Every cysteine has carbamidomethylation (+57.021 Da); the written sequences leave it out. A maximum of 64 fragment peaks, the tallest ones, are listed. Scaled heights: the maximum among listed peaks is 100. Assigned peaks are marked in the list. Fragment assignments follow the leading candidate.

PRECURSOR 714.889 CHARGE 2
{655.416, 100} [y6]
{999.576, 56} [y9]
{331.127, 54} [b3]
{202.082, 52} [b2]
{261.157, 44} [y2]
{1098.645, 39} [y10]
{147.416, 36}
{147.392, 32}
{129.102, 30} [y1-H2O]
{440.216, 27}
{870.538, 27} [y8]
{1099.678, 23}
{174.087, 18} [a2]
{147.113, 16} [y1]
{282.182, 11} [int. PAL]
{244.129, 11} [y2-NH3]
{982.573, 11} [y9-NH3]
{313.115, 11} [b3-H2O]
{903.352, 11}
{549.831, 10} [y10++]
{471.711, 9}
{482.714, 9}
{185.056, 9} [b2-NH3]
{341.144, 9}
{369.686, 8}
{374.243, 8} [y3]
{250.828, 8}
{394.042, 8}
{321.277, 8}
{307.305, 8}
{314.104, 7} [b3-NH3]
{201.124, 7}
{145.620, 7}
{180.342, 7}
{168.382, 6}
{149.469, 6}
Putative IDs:
  NSEVESKPALINK (very strong, 99%)
Intensity explained: 69%; Source protein: Glycine cleavage system H protein (LOC113504298, A0A7E5WQB5); Position in protein: 108-120; Taxon: Trichoplusia ni; Neutral mass: 1427.763 Da

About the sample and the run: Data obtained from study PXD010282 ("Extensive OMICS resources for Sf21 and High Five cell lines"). Species in the dataset: Spodoptera frugiperda and Trichoplusia ni. The sample: strain: High Five; material: cells; extract: tryptic peptides, high pH reversed-phase prefractionated; method: MaxQuant Andromeda peak list, HCD FTMS. Enzymatic digestion was performed using trypsin. Processing: isotope clusters collapsed and converted to charge 1; other peaks left as measured.